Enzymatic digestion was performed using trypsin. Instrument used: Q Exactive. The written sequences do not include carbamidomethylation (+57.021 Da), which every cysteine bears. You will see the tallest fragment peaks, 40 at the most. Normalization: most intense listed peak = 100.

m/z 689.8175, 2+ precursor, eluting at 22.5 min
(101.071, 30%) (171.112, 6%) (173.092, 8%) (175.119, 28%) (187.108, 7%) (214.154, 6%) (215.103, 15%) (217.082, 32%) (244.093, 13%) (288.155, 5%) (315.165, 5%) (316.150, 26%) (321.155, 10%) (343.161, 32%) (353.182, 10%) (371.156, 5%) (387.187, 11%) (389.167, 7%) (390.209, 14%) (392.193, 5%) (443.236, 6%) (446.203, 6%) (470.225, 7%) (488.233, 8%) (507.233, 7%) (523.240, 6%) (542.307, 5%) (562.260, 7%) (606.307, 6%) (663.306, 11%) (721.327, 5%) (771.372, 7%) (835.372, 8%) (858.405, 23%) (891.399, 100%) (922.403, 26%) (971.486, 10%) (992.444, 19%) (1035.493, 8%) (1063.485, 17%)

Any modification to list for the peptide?
Nope.

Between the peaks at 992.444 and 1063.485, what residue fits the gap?
Delta = 71.041; match: alanine (A) (residue mass 71.037).

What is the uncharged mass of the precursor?
1377.620 Da; that is (m/z − 1.00728) times 2.

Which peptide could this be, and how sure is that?
1) TDVATPMTGDSQR (secure, 99%)

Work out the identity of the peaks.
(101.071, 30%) [Q immonium] (171.112, 6%) [int. VA] (173.092, 8%) [int. AT] (175.119, 28%) [y1] (187.108, 7%) [int. DV-CO] (214.154, 6%) [unknown] (215.103, 15%) [int. DV] (217.082, 32%) [b2] (244.093, 13%) [unknown] (288.155, 5%) [a3] (315.165, 5%) [unknown] (316.150, 26%) [b3] (321.155, 10%) [unknown] (343.161, 32%) [unknown] (353.182, 10%) [unknown] (371.156, 5%) [unknown] (387.187, 11%) [b4] (389.167, 7%) [y7-NH3++] (390.209, 14%) [y3] (392.193, 5%) [unknown] (443.236, 6%) [unknown] (446.203, 6%) [y8++] (470.225, 7%) [b5-H2O] (488.233, 8%) [b5] (507.233, 7%) [unknown] (523.240, 6%) [y10-H2O++] (542.307, 5%) [unknown] (562.260, 7%) [y5] (606.307, 6%) [unknown] (663.306, 11%) [y6] (721.327, 5%) [unknown] (771.372, 7%) [unknown] (835.372, 8%) [unknown] (858.405, 23%) [unknown] (891.399, 100%) [y8] (922.403, 26%) [unknown] (971.486, 10%) [unknown] (992.444, 19%) [y9] (1035.493, 8%) [unknown] (1063.485, 17%) [y10]

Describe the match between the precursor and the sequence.
With a calculated m/z of 689.8170, the error comes to +0.7 ppm.

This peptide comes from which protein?
Kinesin (MXAN_3009, Q1D805), residues 304 to 316.

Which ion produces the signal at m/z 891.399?
For m/z 891.399, the assignment is y8: the last 8 residues (PMTGDSQR), charge 1+.

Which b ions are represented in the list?
b2, b3, b4 and b5.